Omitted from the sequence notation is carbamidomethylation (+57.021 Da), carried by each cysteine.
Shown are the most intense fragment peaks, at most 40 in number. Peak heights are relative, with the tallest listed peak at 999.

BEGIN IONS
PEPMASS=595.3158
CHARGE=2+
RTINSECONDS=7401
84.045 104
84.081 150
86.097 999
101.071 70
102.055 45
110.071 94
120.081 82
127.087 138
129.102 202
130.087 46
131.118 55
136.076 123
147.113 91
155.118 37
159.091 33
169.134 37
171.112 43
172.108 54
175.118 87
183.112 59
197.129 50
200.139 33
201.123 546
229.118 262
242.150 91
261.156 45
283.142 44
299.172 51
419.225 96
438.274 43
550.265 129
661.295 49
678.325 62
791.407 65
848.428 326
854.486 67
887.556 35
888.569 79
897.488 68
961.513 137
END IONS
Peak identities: 86.097 [immonium L/I] | 201.123 [a2] | 848.428 [y8] | 229.118 [b2] | 129.102 [y1-18] | 84.081 [immonium K-17] | 961.513 [y9] | 550.265 [y5] | 84.045 [immonium Q-17] | 419.225 [y4] | 147.113 [y1] | 242.150 [LQ internal] | 101.071 [immonium Q] | 791.407 [y7] | 678.325 [y6] | 299.172 [GLQ internal] | 661.295 [y6-17] | 130.087 [y1-17] | 261.156 [y2] | 171.112 [IG internal]
Interpretation: N(deam)IIGLQMGTNK
P(correct): 99%
Other candidates: nothing close
Molecular formula: C50H88N14O17S | Theoretical neutral mass: 1188.6173 Da | Precursor error: -0.2 ppm | Explained intensity: 74% | Bonds covered: 8 of 10 | Source protein: Calponin-1 (CNN1, P51911)

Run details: The sample is from Homo sapiens. Recorded for this sample: material: saphenous vein tissue; clinical group: normal saphenous vein; extract: 4 M guanidine hydrochloride extract. Proteins were digested with trypsin. MS/MS fragmentation: HCD.